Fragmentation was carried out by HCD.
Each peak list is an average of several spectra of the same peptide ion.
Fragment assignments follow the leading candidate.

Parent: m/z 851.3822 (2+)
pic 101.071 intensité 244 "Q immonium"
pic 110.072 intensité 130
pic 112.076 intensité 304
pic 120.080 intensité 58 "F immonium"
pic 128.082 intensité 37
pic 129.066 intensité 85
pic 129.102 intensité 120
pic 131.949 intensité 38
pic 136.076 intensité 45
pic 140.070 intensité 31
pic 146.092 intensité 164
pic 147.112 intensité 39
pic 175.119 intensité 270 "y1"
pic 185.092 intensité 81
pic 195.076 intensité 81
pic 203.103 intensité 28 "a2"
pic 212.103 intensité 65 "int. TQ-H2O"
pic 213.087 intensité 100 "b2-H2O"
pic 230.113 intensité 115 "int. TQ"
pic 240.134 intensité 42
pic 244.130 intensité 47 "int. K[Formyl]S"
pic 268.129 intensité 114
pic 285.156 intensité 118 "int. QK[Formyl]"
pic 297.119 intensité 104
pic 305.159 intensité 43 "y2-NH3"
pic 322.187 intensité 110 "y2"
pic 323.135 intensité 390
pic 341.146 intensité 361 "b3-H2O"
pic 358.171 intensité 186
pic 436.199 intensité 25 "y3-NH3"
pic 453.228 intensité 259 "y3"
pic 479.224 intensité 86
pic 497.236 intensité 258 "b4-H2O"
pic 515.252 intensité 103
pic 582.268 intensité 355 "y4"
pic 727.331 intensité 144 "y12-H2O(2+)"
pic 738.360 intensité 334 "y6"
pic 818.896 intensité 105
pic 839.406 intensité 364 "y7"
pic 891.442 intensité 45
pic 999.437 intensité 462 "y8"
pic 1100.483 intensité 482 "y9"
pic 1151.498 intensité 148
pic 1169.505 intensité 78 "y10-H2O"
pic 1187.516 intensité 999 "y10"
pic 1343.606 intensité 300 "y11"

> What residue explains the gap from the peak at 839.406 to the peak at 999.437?
That is a gap of 160.031, so it matches cysteine (C) with carbamidomethylation (residue mass 160.031).

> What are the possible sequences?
{"ETQK[Formyl]STC[Carbamidomethyl]TGVEMFR": "99%"}

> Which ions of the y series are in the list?
y1, y2, y3, y4, y6, y7, y8, y9, y10 and y11.